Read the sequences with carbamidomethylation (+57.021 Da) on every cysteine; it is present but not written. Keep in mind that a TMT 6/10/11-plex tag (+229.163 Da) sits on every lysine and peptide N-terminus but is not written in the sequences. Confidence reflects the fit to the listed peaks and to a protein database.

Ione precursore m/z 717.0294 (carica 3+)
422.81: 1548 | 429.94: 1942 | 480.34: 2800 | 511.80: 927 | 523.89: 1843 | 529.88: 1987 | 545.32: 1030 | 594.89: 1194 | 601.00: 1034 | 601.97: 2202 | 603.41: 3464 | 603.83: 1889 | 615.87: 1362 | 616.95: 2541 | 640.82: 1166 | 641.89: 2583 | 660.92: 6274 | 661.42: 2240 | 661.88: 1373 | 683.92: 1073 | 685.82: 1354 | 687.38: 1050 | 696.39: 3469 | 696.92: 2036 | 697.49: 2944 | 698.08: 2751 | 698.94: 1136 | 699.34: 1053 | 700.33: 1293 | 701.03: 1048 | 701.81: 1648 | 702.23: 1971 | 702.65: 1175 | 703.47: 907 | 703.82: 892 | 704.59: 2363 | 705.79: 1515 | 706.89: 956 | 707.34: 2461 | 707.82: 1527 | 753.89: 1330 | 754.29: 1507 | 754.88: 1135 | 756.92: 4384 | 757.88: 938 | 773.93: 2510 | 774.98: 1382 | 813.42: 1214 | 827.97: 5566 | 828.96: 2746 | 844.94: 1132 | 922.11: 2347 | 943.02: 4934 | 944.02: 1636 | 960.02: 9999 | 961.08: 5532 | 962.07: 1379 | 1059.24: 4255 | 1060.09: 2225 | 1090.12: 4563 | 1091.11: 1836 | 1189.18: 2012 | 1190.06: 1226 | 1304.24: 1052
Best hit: LSPDDAN(+0.98)FVDAIHTFTR (prob. 85%)
Precursor error: -1.2 ppm
Share of listed intensity explained: 61%
Bond coverage: 12 of 16
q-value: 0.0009
Source protein: Hepatic triacylglycerol lipase (LIPC, P11150)
Protein's organism: Homo sapiens
Precursor neutral mass: 2148.066 Da
Annotated peaks: y8 960.02, y5 660.92, b6 827.97, y8 isotope 961.08, b7 943.02, b8 1090.12, b5 756.92, y9 1059.24, y12 2+ 696.39, y10 2+ 603.41, y8 2+ 480.34, b6 isotope 828.96, b4 641.89, y6 773.93, y9 isotope 1060.09, b9 1189.18, y9 2+ 529.88, b2 429.94, y4 523.89, b8 isotope 1091.11, b7 isotope 944.02, y3 422.81, y13 2+ 754.29, y6 isotope 774.98, b9 isotope 1190.06, b10 1304.24, b8 2+ 545.32, b5 isotope 757.88

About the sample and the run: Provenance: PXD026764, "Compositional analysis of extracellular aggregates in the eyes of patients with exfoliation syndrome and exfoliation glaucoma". The sample derives from Homo sapiens. Capsules decellularized, lysed in SDS, S-trap trypsin digestion, TMT 11-plex labeling, pH 9 reversed-phase step elution by ACN percentage, then low-pH C18 nanoLC on Orbitrap Fusion with MS3 reporter detection. Recorded for this sample: material: lens capsule; fraction: 21% acetonitrile elution step. Proteolysis: trypsin. Fragmentation was carried out by CID, with Orbitrap Fusion as the instrument. MS2 resolution: low (0.5 m/z tolerance).